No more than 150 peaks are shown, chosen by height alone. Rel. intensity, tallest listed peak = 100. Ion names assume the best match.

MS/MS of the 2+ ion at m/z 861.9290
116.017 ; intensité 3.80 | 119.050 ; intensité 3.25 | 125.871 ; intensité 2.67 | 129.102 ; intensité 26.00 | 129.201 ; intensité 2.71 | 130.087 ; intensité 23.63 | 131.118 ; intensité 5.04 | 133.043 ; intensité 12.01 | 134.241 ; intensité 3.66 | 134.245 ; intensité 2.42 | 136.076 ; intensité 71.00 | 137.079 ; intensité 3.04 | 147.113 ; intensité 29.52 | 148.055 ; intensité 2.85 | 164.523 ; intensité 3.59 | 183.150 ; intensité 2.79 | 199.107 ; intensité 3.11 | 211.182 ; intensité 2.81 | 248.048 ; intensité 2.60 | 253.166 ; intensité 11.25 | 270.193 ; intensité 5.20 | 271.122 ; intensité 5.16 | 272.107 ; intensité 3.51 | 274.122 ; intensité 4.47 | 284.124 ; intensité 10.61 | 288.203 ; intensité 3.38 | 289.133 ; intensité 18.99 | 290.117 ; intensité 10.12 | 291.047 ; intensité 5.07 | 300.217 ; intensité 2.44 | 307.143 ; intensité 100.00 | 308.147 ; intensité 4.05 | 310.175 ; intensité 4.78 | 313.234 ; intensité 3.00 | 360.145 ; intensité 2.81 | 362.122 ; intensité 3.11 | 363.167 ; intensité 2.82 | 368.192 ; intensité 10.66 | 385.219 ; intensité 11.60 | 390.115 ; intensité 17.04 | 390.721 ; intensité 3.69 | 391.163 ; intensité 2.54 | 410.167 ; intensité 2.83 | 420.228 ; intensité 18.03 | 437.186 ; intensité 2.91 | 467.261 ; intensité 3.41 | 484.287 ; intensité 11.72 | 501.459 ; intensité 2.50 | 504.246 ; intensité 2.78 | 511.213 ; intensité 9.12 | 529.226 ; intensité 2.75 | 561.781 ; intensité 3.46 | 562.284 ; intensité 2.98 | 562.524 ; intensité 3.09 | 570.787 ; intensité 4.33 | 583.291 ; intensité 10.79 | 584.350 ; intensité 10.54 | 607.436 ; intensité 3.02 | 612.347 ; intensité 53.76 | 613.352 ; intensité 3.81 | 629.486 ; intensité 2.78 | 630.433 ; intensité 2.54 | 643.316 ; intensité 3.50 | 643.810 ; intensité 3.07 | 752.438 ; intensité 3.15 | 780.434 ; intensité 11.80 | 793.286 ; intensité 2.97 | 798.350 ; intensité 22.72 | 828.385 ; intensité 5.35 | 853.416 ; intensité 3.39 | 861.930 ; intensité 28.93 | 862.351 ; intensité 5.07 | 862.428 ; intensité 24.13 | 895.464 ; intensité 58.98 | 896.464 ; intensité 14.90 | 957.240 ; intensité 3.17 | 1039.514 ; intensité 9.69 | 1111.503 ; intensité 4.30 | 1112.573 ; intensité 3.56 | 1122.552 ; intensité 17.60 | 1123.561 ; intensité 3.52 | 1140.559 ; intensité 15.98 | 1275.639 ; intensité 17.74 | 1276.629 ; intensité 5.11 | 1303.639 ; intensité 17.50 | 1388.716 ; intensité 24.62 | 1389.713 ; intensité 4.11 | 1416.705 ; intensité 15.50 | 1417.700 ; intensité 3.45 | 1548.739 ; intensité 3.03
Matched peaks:
307.143  y2
136.076  immonium Y
895.464  b8
612.347  b5
147.113  y1
861.930  p++
129.102  y1-H2O
1388.716  a13
862.428  p++ isotope
130.087  y1-NH3
289.133  y2-H2O
420.228  y3
1275.639  a12
1122.552  b11-H2O
1303.639  b12
1140.559  b11
1416.705  b13
896.464  b8 isotope
133.043  immonium C(cam)
780.434  b7
484.287  b4
385.219  b3
253.166  b2-NH3
583.291  y4
368.192  b3-NH3
284.124  int(PAD)
584.350  a5
290.117  y2-NH3
1039.514  b10
828.385  y7
270.193  b2
274.122  int(LC[+57.0215])
570.787  b11++
1111.503  y10
1389.713  a13 isotope
308.147  y2 isotope
613.352  b5 isotope
390.721  b7++
1112.573  a11
1123.561  b11-H2O isotope
643.316  b12-H2O++
561.781  b11-H2O++
1417.700  b13 isotope
467.261  b4-NH3
853.416  p-NH3++
752.438  a7
643.810  b12-NH3++
137.079  immonium Y isotope
562.284  b11-H2O++ isotope
437.186  int(YLC[+57.0215])
529.226  int(PADSGT)
Candidates, best first:
1) IRDVQPADSGTYLC[+57.0215]K (0.99)
Modifications: carbamidomethylation on C14
Molecular formula: C73H119N21O25S
Monoisotopic mass: 1721.8407 Da
Bond coverage: 11 of 14
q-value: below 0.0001
Order not shown by the fragments: I1-R2, P6-A7, S9-G10

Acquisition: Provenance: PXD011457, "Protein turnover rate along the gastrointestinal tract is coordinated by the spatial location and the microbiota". Taxonomy: Mus musculus. The sample: fraction: SAX fraction pH 11. Protease for the digest: trypsin. Fragmentation | HCD.